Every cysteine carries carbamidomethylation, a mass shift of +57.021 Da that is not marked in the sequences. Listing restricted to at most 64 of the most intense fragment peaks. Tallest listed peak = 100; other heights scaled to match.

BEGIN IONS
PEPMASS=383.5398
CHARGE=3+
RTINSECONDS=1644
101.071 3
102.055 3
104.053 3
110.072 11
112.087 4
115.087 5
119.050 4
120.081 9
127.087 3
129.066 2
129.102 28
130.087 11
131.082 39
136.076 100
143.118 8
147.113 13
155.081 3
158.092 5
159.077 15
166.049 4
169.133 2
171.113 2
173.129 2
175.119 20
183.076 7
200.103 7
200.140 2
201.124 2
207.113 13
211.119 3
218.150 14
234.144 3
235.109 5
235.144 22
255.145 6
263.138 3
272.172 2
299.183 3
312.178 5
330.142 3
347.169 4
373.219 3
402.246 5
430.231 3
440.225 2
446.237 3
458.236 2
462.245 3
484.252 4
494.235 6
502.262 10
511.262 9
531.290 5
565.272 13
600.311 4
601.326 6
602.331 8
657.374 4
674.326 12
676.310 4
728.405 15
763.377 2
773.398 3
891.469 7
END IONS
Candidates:
1) SAVYAARPDAK, 0.99
Modified residues: none | Monoisotopic mass: 1147.5986 Da | Organism: Mus musculus
Fragment matches: 147.113: y1 +K, 218.150: y2 +A, 430.231: y4 +PD, 657.374: y6 +AR, 728.405: y7 +A, 891.469: y8 +Y, 446.237: y8^2, 531.290: y10^2 +AV, 159.077: b2 +SA, 129.102: y1-18, 130.087: y1-17, 200.140: y2-18, 201.124: y2-17, 131.082: a2, 143.118: internal-AV-28, 171.113: internal-AV, 207.113: internal-YA-28, 235.109: internal-YA, 235.144: internal-VY-28, 263.138: internal-VY, 299.183: internal-AAR, 440.225: internal-ARPD, 462.245: internal-YAAR, 112.087: imm(R-17), 136.076: imm(Y)

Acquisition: Sample source (organism): Mus musculus. Recorded for this sample: strain: C57BL/6J; material: hippocampus; time: 7 days after status epilepticus induction. Digestion was done with trypsin. Data were collected on Q Exactive.